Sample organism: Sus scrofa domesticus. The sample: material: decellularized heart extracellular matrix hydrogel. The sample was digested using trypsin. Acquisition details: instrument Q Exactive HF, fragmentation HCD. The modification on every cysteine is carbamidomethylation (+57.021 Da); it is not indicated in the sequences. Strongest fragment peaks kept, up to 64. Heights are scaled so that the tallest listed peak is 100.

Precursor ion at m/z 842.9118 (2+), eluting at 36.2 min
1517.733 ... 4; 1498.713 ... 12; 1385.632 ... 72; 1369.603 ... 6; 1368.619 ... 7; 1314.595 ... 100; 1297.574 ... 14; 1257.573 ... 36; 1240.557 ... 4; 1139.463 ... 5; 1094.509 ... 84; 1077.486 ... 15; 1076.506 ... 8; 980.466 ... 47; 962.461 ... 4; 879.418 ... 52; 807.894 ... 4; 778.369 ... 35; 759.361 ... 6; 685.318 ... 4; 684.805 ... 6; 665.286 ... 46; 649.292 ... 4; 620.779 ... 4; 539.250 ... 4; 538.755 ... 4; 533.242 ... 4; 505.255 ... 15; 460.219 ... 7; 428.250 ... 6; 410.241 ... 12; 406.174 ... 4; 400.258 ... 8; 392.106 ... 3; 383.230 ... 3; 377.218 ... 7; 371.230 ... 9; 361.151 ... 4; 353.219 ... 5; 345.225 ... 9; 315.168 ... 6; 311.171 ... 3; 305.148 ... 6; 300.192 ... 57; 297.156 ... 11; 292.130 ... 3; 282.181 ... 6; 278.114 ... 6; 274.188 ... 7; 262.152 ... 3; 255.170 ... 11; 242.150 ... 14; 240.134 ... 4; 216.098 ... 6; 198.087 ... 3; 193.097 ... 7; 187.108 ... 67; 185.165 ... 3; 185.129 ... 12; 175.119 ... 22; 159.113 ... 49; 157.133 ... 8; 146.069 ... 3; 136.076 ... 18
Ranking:
1. SVIAGYNTTLCCAVR: very high
Modified residues: only the fixed ones
Precursor error: +1.1 ppm
Bonds covered: 13 of 14
Neutral mass: 1683.809 Da
Peak labels: 136.076 imm(Y) | 157.133 internal-IA-CO | 159.113 a2 | 175.119 y1 | 185.129 internal-IA | 187.108 b2 | 198.087 internal-NT-H2O | 216.098 internal-NT | 242.150 internal-IAG | 274.188 y2 | 278.114 internal-YN | 282.181 b3-H2O | 292.130 internal-AGY | 300.192 b3 | 345.225 y3 | 353.219 b4-H2O | 371.230 b4 | 392.106 internal-CCA | 400.258 a5 | 406.174 internal-AGYN | 410.241 b5-H2O | 428.250 b5 | 505.255 y4 | 538.755 y9-H2O^2 | 539.250 y9-NH3^2 | 620.779 y10-NH3^2 | 649.292 y11-NH3^2 | 665.286 y5 | 684.805 y12-NH3^2 | 778.369 y6 | 879.418 y7 | 962.461 y8-H2O | 980.466 y8 | 1076.506 y9-H2O | 1077.486 y9-NH3 | 1094.509 y9 | 1257.573 y10 | 1297.574 y11-NH3 | 1314.595 y11 | 1385.632 y12 | 1498.713 y13